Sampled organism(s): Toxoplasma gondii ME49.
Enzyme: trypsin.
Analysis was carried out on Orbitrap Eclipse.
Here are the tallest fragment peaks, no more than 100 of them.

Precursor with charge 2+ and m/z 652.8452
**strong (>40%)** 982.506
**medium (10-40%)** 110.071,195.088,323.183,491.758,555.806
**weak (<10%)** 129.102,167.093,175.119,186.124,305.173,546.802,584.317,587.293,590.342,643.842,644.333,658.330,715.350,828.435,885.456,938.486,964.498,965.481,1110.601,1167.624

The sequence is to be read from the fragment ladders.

Precursor record: m/z 652.8452 | charge 2+ | neutral mass 1303.676 Da.

y ions, from the C-terminus, starting at water plus a proton (19.018):
y1 175.119: +156.101 = R
y(n) 587.293: +412.174 = a gap (residues unknown)
y(n) 658.330: +71.037 = A
y(n) 715.350: +57.020 = G
y(n) 828.435: +113.085 = L/I
y(n) 885.456: +57.021 = G
y(n) 982.506: +97.050 = P
y(n) 1110.601: +128.095 = K
y(n) 1167.624: +57.023 = G
End of the y ladder to MH+: 137.06 = H

We read the b series from the N-terminus, starting from a proton (1.007):
b2 195.088: +194.081 = a gap that fits G + H (order open)
b3 323.183: +128.095 = K
b(n) 590.342: +267.159 = a gap (residues unknown)

These steps get as far as HGKPGLGA{412.174}R, leaving the gaps open. Any L could be I.

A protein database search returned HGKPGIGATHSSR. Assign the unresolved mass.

THSS weighs 412.171, for the gap of 412.174.
The whole peptide comes to 1303.675 Da, against 1303.676 measured.

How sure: 99%
Fragment matches: H immonium at 110.071, a2 at 167.093, y1 at 175.119, int GK at 186.124, b2 at 195.088, b3-H2O at 305.173, b3 at 323.183, y10^2 at 491.758, y11-H2O^2 at 546.802, y11^2 at 555.806, y12^2 at 584.317, y5 at 587.293, b6 at 590.342, precursor-H2O^2 at 643.842, precursor-NH3^2 at 644.333, y6 at 658.330, y7 at 715.350, y8 at 828.435, y9 at 885.456, y10-H2O at 964.498, y10-NH3 at 965.481, y10 at 982.506, y11 at 1110.601, y12 at 1167.624